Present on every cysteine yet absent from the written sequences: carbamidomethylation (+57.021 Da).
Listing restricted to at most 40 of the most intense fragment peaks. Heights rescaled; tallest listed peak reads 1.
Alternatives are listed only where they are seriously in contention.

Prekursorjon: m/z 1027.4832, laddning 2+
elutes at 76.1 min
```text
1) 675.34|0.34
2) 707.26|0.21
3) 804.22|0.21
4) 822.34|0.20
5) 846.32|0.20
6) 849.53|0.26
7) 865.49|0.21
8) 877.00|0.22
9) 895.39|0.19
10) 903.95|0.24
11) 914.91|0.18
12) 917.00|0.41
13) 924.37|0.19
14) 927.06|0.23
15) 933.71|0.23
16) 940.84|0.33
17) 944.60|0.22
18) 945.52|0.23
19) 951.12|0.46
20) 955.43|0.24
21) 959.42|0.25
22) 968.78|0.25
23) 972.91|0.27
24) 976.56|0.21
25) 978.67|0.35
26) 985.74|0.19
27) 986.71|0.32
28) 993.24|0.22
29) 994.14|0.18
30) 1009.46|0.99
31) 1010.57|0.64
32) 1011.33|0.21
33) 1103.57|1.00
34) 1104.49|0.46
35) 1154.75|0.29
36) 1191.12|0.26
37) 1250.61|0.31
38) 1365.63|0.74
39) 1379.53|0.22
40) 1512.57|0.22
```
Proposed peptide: TTYCYDFPLAFETAVQK, 90%
Calculated mass: 2052.9503 Da
Precursor error: +0.8 ppm
Explained intensity: 31%
Bond coverage: 5 of 16
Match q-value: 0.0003
Neutral mass: 2052.952 Da
Order taken from the database: T1-Y5, P8-A10, E12-K17
Fragment annotation: [(675.34, "y6"), (804.22, "b6"), (822.34, "y7"), (951.12, "b7"), (1103.57, "y10"), (1104.49, "y10 iso1"), (1250.61, "y11"), (1365.63, "y12"), (1379.53, "b11")]

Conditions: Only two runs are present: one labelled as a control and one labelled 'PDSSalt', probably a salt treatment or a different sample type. Digested with trypsin. Peptides were fragmented with CID. Fragment tolerance: 0.5 m/z.